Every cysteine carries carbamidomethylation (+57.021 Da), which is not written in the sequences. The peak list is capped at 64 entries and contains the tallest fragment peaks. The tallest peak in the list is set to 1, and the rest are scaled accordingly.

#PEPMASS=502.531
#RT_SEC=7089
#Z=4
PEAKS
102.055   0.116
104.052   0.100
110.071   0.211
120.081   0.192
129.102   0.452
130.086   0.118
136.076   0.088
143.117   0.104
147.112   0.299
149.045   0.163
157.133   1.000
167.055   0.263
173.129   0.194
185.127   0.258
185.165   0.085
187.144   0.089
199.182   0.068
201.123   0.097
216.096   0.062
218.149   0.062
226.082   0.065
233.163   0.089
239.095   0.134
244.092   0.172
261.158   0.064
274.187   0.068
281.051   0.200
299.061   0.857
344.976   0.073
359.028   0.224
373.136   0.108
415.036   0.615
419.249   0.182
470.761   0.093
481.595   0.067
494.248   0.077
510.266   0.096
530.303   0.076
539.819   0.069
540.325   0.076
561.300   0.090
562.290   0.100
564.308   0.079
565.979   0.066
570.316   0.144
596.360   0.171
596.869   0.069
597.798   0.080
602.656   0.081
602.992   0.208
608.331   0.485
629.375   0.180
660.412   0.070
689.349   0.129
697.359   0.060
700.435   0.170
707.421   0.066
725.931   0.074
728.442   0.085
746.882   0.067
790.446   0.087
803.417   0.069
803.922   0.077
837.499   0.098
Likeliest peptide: AINEEMKIAAVHAIANLAK
Confidence: 99%
Elemental formula: C88H151N25O26S
Intensity explained: 43%
Backbone bonds with an ion: 11 of 18
Residues the ladder does not order: A1-I2, A9-V11, A13-L17
Annotation:
mz,ion
102.06,imm E
104.05,imm M
110.07,imm H
129.10,y1-H2O
130.09,y1-NH3
147.11,y1
157.13,a2
185.13,b2
201.12,y2-NH3
218.15,y2
373.14,internal-NEE
419.25,y8++
539.82,y11++
540.33,y11++ iso1
570.32,y16+++
596.36,y12++
608.33,y17+++
660.41,y13++
700.44,y7
725.93,y14++
790.45,y15++
837.50,y8

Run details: The digest was prepared with trypsin. The instrument was Orbitrap Exploris 480, and the fragmentation method was HCD.